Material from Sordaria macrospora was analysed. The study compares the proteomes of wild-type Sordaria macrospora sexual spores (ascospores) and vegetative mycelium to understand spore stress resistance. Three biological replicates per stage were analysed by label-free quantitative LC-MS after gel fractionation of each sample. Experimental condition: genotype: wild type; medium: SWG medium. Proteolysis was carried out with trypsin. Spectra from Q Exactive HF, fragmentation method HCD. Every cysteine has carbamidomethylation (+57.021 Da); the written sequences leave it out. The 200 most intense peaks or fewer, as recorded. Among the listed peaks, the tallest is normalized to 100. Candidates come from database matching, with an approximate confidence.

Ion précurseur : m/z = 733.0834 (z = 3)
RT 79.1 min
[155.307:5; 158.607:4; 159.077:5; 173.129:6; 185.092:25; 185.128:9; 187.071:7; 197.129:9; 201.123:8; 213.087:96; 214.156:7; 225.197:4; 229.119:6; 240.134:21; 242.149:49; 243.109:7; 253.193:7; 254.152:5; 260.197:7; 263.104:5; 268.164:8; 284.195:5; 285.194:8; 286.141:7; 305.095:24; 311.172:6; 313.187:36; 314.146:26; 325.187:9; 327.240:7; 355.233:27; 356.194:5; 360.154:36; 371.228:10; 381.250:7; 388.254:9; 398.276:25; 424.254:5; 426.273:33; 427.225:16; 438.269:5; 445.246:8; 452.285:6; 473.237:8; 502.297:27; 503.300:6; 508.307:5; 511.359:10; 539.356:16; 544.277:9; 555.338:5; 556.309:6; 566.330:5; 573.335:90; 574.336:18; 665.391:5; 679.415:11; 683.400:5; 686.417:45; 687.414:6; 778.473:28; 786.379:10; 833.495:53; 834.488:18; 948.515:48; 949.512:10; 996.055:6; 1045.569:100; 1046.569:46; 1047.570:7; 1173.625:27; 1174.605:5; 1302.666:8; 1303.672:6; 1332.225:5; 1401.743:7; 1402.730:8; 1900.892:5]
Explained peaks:
mz,ion
260.197,y2 +IK
388.254,y3 +Q
502.297,y4 +N
573.335,y5 +A
686.417,y6 +I
833.495,y7 +F
948.515,y8 +D
1045.569,y9 +P
1173.625,y11 +GA
1302.666,y12 +E
1401.743,y13 +V
242.149,b3 +AGI
355.233,b4 +L
426.273,b5 +A
539.356,b6 +L
371.228,y3-NH3
556.309,y5-NH3
679.415,b8-H2O
214.156,a3
327.240,a4
398.276,a5
511.359,a6
159.077,int(GT)
173.129,int(TV-CO)
185.092,int(PD-CO)
185.128,int(LA)
187.071,int(EG)
201.123,int(TV)
213.087,int(PD)
229.119,int(VE)
243.109,int(NQ)
263.104,int(DF)
284.195,int(GIL)
286.141,int(VEG)
314.146,int(ANQ)
356.194,int(NQI)
360.154,int(PDF)
473.237,int(PDFI)
544.277,int(PDFIA)
503.300,y4 M+1
574.336,y5 M+1
687.414,y6 M+1
949.512,y8 M+1
1046.569,y9 M+1
1047.570,y9 M+2
1303.672,y12 M+1
Suggested sequence: AGILALGTVVEGAPDFIANQIK [firm, 99%]
PTMs: none; Theoretical neutral mass: 2196.2154 Da; Explained intensity: 77%; Backbone bonds with an ion: 15 of 21; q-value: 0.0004; From protein: Importin N-terminal domain-containing protein (SMACR_03371, A0A8S8ZXC8); Protein positions: 362-383; Order taken from the database: A1-I3, G7-V9, G12-A13, I21-K22